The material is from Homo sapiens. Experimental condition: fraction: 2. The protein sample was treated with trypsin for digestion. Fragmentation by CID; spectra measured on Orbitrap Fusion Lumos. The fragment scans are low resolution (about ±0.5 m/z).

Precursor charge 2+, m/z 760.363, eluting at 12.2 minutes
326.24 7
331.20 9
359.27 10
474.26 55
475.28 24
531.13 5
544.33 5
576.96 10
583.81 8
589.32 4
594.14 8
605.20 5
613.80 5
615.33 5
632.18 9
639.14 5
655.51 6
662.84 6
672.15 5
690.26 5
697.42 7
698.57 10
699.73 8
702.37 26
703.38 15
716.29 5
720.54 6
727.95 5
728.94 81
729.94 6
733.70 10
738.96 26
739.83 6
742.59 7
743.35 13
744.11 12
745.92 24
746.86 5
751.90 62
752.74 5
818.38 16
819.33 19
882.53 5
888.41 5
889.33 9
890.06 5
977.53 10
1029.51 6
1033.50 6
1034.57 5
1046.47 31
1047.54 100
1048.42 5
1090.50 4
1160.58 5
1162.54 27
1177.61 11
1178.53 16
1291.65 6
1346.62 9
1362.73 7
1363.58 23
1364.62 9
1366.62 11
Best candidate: [+229.1629]-EDGTGESAGGSPAR
Match probability: 0.99
Mods: a TMT 6/10/11-plex tag on the N-terminus
Elemental formula: C57[13C]4H99N18[15N]O26
Monoisotopic mass: 1518.7113 Da
Explained intensity: 26%
Cleavages seen: 10 of 13
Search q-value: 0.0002
Source protein: Syntaphilin (SNPH, O15079)
Species: Homo sapiens
Residues the ladder does not order: G5-E6, P12-R14
Assignments: 326.24 = y_3-NH3, 331.20 = a_1, 359.27 = b_1, 474.26 = b_2, 531.13 = b_3, 544.33 = y_6, 615.33 = y_7, 632.18 = b_4, 702.37 = y_8, 703.38 = y_8 isotope, 818.38 = b_6, 888.41 = y_10, 1029.51 = y_12-NH3, 1033.50 = b_9, 1046.47 = y_12, 1090.50 = b_10, 1177.61 = b_11